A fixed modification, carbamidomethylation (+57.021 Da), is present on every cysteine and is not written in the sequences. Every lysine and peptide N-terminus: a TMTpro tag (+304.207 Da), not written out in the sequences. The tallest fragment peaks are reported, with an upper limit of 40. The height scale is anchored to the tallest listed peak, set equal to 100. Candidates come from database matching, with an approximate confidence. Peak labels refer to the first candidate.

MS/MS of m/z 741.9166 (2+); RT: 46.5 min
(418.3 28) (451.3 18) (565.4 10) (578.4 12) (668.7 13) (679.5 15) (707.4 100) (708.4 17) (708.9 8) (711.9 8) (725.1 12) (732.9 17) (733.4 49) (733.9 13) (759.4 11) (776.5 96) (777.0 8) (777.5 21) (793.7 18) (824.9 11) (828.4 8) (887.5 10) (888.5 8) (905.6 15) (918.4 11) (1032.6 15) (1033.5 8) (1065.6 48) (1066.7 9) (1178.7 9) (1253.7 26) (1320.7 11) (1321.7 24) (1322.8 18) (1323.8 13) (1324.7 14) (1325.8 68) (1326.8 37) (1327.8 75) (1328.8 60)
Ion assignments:
451.3 y1 +K
565.4 y2 +N
776.5 y4 +PN
905.6 y5 +E
1065.6 y6 +C
418.3 b1 +L
578.4 b2 +C
707.4 b3 +E
918.4 b5 +PN
1032.6 b6 +N
759.4 y4-NH3
887.5 y5-H2O
679.5 y3 or a3
732.9 precursor-H2O 2+
708.4 b3 isotope
1033.5 b6 isotope
1066.7 y6 isotope
Potential peptides:
  LCEPNNK, 99%
Mods: only the fixed ones
Monoisotopic mass: 1481.8157 Da
Mass error: +2.0 ppm
Bonds covered: 5 of 6
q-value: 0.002
Neutral mass: 1481.819 Da
Order not fixed by the main ion series: P4-N5

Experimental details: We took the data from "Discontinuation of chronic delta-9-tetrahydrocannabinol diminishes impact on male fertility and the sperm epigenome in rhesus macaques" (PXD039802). Taxon: Macaca mulatta. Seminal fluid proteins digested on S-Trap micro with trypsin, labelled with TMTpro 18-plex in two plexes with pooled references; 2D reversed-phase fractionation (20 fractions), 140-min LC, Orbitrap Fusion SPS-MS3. Experimental condition: run type: fraction series; material: seminal fluid; mixed conditions: pre-THC, moderate THC, heavy THC and post-discontinuation samples plus pooled reference. The sample was digested using trypsin. The instrument used was Orbitrap Fusion. Low-resolution MS/MS; allow 0.5 m/z on fragment masses.